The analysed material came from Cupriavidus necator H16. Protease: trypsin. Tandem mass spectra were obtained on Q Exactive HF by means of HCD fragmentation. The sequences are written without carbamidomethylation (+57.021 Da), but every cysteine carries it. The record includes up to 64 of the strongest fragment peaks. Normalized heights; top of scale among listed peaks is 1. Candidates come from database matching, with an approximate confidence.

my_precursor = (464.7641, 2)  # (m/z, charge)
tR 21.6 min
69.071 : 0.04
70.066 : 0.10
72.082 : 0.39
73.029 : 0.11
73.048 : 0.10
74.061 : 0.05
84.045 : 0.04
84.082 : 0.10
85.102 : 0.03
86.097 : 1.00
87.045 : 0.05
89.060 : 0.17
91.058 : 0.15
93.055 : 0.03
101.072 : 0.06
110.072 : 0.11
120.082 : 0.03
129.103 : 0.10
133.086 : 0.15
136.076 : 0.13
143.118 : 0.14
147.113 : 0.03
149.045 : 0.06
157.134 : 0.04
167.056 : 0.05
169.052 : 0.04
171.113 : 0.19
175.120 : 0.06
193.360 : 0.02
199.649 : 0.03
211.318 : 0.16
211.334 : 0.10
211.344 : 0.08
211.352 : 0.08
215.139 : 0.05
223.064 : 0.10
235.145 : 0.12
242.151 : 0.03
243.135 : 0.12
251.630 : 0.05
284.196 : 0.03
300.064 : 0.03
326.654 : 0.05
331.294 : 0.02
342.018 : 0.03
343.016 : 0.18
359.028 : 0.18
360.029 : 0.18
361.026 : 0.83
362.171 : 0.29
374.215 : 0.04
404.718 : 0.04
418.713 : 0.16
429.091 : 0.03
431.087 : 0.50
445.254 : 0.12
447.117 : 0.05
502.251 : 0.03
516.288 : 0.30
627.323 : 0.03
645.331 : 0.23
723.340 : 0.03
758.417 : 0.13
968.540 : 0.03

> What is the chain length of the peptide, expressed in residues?
The peptide is 9 residues long.

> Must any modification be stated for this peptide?
No, none.

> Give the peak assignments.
[(72.082, "imm V"), (84.045, "imm E-H2O"), (86.097, "imm L/I"), (101.072, "imm Q"), (143.118, "a2"), (171.113, "b2"), (175.120, "y1"), (284.196, "b3"), (374.215, "y3"), (445.254, "y4"), (516.288, "y5"), (627.323, "y6-H2O"), (645.331, "y6"), (758.417, "y7")]

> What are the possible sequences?
VAIEAAAQR
Confidence: 0.99

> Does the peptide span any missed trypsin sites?
None.

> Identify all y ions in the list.
y1, y3, y4, y5, y6 and y7.

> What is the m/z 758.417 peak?
It is y7 at m/z 758.417: the last 7 residues (IEAAAQR), charge 1+.

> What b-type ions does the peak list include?
b2 and b3.